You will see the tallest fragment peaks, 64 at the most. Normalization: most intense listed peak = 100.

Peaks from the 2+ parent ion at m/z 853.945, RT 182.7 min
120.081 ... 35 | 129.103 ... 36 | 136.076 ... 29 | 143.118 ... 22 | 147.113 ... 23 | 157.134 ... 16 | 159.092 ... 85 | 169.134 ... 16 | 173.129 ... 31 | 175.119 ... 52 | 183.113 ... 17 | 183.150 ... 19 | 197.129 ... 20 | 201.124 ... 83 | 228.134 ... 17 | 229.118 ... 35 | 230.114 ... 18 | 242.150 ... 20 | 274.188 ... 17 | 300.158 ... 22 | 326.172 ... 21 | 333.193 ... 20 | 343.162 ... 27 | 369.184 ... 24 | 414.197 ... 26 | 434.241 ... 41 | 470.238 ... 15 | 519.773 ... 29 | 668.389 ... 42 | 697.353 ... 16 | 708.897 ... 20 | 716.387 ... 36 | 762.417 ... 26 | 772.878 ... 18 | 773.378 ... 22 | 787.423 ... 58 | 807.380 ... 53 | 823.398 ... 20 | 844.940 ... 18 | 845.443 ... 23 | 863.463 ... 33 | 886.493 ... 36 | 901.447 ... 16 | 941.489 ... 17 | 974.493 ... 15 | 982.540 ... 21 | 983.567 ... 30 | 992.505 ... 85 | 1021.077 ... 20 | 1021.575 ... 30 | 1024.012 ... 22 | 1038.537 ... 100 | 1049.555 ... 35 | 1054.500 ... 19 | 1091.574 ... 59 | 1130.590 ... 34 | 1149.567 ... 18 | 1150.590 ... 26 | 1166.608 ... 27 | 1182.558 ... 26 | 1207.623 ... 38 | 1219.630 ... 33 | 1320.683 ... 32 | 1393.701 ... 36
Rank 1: ISWTQVETGSAITWK, probability 99%
Modified residues: none; Calculated monoisotopic mass: 1705.8675 Da; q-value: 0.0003; Observed mass: 1705.875 Da
Labelled peaks: 147.113 -> y1, 333.193 -> y2, 434.241 -> y3, 762.417 -> y7, 863.463 -> y8, 992.505 -> y9, 1091.574 -> y10, 1219.630 -> y11, 1320.683 -> y12, 201.124 -> b2, 129.103 -> y1-H2O, 974.493 -> y9-H2O, 183.113 -> b2-H2O, 470.238 -> b4-H2O, 173.129 -> a2, 844.940 -> prec-H2O++, 159.092 -> imm(W), 845.443 -> prec-H2O++ isotope

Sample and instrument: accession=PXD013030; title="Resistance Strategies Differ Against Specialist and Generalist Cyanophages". Experimental condition: organism: Synechococcus; treatment: cyanophage infection. Protease: trypsin. MS2 spectra: HCD, acquired on Q Exactive.